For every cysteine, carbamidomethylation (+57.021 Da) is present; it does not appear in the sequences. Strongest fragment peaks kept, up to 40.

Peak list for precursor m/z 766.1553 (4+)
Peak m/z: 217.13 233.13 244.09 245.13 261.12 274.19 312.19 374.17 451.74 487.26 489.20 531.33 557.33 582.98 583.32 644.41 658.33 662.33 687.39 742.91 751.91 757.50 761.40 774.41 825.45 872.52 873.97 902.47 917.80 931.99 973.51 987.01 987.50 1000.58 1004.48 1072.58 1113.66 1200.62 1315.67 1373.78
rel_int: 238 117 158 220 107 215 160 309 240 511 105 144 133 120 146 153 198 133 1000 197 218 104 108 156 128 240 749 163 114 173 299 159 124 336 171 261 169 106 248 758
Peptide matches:
- TPLPDHIQAVQDPFEPYLQDIIKEVR, confident
Mass error: +0.0 ppm
Cleavages seen: 15 of 25
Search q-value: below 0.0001
From protein: Ubiquinol cytochrome c reductase subunit QCR7 (QCR, D8LK78)
Position in protein: 76-101
Precursor neutral mass: 3060.592 Da
Ions assigned:
274.19 y2
531.33 y4
644.41 y5
872.52 y7
1000.58 y8
1113.66 y9
557.33 y9 2+
1373.78 y11
687.39 y11 2+
751.91 y12 2+
825.45 y13 2+
873.97 y14 2+
582.98 y14 3+
312.19 b3
774.41 b7
902.47 b8
451.74 b8 2+
973.51 b9
487.26 b9 2+
1072.58 b10
1315.67 b12
658.33 b12 2+
742.91 y12-H2O 2+
987.01 y16-NH3 2+
217.13 int(PF-CO)
233.13 int(PY-CO)
244.09 int(QD)
245.13 int(PF)
261.12 int(PY)
374.17 int(PFE)
489.20 int(DPFE)
662.33 int(PDHIQA)
583.32 y14 3+ 13C

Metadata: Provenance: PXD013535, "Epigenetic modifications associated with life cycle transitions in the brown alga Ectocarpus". The sample was sourced from Ectocarpus siliculosus. Sample conditions: strain: Ec32; material: histones from isolated nuclei; extract: acid-extracted histones, SDS-PAGE gel band, protease digest. Enzyme used for proteolysis: trypsin. Acquired on Q Exactive HF-X with HCD.